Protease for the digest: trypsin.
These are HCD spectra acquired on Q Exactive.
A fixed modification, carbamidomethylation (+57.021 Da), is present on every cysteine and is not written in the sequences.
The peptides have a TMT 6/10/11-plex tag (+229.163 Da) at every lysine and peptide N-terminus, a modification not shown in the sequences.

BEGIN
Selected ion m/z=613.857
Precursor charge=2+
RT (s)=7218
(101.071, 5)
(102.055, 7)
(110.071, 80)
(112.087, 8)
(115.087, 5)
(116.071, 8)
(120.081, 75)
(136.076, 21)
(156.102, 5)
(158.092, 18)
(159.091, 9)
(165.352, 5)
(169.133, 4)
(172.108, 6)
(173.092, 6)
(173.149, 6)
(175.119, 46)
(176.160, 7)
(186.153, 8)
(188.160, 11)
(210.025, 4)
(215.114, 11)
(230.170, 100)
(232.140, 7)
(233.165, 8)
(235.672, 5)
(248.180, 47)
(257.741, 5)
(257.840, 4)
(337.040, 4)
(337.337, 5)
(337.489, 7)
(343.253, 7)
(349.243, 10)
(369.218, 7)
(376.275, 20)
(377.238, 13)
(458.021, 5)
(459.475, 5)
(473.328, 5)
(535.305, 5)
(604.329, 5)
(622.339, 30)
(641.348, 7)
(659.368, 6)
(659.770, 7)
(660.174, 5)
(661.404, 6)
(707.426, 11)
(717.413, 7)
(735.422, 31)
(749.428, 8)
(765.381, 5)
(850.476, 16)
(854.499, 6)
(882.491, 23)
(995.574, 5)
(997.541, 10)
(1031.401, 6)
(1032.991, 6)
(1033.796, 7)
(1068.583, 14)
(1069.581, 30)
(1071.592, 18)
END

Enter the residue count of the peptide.
Residues: 9.

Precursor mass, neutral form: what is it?
The expression (m/z − 1.00728) × 2 evaluates to 1225.699 Da.

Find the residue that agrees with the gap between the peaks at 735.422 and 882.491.
Gap: 147.069 | Match: phenylalanine (F) | Residue mass: 147.068

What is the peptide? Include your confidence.
FTGSIFIGR [99%]

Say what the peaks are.
112.09 immonium R-NH3, 120.08 immonium F, 158.09 y1-NH3, 175.12 y1, 215.11 y2-NH3, 230.17 intact tag, 232.14 y2, 349.24 a1, 377.24 b1, 535.31 b3, 604.33 b4-H2O, 622.34 b4, 707.43 a5, 717.41 b5-H2O, 735.42 b5, 749.43 y7, 850.48 y8, 854.50 a6, 882.49 b6, 995.57 b7

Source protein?
5'-3' exoribonuclease 1 (Xrn1, P97789), residues 931 to 939.